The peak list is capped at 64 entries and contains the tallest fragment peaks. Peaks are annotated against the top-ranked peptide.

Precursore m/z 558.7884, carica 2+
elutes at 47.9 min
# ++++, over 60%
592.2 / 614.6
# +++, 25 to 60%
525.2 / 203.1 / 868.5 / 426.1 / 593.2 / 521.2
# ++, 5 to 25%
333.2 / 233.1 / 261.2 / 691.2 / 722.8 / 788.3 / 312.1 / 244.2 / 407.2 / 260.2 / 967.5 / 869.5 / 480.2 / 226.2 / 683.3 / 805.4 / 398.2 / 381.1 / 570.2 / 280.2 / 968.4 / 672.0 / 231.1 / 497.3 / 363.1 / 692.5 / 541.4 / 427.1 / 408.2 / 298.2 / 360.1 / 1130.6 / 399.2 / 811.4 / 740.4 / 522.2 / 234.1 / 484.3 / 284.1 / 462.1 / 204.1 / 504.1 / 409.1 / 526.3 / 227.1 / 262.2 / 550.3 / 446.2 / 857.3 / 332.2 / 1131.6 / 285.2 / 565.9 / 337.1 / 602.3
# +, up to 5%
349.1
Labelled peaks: 260.2 [y2], 407.2 [y3], 521.2 [y4], 592.2 [y5], 691.2 [y6], 805.4 [y7], 312.1 [b3], 426.1 [b4], 525.2 [b5], 857.3 [b8], 788.3 [y7-NH3], 284.1 [a3], 398.2 [a4], 427.1 [b4 iso1], 522.2 [y4 iso1], 526.3 [b5 iso1], 593.2 [y5 iso1]
Proposed sequence: (-17.03)-QAENVANFLK
Assignment confidence: 99%
Other possibilities: none found
Molecular formula: C50H77N13O16; Error: +1.0 ppm; Intensity explained: 39%; Backbone bonds with an ion: 6 of 9; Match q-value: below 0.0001; Protein match: Single-stranded DNA-binding protein A (ssbA, P37455); Order not shown by the fragments: Q1-E3, L9-K10

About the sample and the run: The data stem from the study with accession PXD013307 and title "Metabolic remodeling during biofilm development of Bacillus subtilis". The sample material stems from Bacillus subtilis subsp. subtilis NCIB 3610 = ATCC 6051 = DSM 10. The sample: strain: NCIB 3610; material: pellicle biofilm cells; time: 28 h. Protein digestion was performed with trypsin. The spectra were recorded with HCD fragmentation. MS2 resolution: low (0.5 m/z tolerance).